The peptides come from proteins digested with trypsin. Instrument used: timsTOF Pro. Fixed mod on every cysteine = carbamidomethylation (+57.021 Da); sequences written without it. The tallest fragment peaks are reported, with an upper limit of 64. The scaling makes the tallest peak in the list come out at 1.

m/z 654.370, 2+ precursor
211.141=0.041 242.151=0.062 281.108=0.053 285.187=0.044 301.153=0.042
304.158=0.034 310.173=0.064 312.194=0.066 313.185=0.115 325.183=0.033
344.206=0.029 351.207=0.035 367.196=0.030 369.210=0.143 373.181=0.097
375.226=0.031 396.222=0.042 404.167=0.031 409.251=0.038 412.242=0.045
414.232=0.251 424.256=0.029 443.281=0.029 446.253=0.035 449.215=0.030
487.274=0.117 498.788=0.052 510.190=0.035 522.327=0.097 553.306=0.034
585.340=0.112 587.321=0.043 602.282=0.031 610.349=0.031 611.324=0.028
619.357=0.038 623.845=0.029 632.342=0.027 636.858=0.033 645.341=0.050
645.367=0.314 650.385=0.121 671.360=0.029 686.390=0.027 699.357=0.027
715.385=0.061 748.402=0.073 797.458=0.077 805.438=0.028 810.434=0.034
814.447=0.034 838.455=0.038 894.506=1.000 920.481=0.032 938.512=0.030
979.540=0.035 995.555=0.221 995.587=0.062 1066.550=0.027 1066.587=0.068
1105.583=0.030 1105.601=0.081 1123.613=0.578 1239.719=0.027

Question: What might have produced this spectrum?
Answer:
1. ALGATPFQIVYK, probability 99%

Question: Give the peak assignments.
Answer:
- y(7), 894.506
- y(10), 1123.613
- p-H2O(2+), 645.367
- b(5), 414.232
- y(8), 995.555
- y(5), 650.385
- b(4), 313.185
- internal PFQIV, 585.340
- y(4), 522.327
- y(10)-H2O, 1105.601
- y(6), 797.458
- internal PFQIVY, 748.402
- y(9), 1066.587
- y(2), 310.173
- b(3), 242.151
- b(5)-H2O, 396.222
- y(3), 409.251
- y(10)-H2O(2+), 553.306
- y(11)-NH3(2+), 610.349

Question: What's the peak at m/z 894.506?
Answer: m/z 894.506 is assigned as y(7), that is, the last 7 residues (PFQIVYK), charge 1+.

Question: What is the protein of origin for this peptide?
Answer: D-methionine transport system permease protein MetI (SAMN05444388_11835, A0A1M6ZTM9), residues 125 to 136.

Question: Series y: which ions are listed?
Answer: y2, y3, y4, y5, y6, y7, y8, y9 and y10.